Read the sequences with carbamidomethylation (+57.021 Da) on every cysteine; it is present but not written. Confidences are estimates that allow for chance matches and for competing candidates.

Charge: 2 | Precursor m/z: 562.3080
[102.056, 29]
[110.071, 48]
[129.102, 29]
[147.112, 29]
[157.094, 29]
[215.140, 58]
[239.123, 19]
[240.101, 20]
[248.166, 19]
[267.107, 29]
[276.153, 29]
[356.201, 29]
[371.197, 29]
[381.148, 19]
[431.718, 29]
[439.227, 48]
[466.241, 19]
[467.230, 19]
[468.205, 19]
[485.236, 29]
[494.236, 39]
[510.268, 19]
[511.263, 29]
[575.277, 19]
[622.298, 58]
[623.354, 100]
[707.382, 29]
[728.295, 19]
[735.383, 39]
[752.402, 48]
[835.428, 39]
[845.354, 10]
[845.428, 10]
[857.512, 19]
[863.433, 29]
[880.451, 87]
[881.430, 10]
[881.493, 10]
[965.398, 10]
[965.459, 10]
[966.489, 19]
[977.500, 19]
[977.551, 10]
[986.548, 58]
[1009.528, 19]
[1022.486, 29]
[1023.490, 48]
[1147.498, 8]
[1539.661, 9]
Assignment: HENLQILEK
Estimated probability: 0.99
Monoisotopic mass: 1122.6033 Da
Error: -1.7 ppm
Explained intensity: 36%
Cleavages seen: 8 of 8
Precursor neutral mass: 1122.601 Da
Order not fixed by the main ion series: none
Fragment assignments: immonium E at 102.056; immonium H at 110.071; y1-H2O at 129.102; y1 at 147.112; b2 at 267.107; y2 at 276.153; b3 at 381.148; a4 at 466.241; internal ENLQ at 485.236; b4 at 494.236; b5 at 622.298; a6 at 707.382; b6 at 735.383; y7 at 857.512; b8 at 977.500; y8 at 986.548

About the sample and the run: Taxon: Cicer arietinum. Cleaved with trypsin. Note that the instrument was TripleTOF 6600.